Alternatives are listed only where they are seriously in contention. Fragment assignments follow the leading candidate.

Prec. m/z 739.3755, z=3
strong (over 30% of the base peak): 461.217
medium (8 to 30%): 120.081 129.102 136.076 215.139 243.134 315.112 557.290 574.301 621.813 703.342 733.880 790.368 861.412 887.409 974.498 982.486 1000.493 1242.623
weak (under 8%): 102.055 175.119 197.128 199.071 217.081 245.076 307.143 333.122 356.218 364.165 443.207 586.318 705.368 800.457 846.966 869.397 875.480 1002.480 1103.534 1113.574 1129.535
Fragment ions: none made
Peptide candidates: no reliable match
Precursor neutral mass: 2215.105 Da

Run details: Sample details: organism: microbial mat metagenome (Epsilon- and Gammaproteobacteria); material: filamentous microbial biofilm; setting: shallow-water marine gas vent, about 3 m depth; extract: total protein, Laemmli buffer and urea, in-gel trypsin digest; method: label-free nanoLC-MS/MS, C18, Q Exactive HF, data-dependent acquisition. Protease for the digest: trypsin.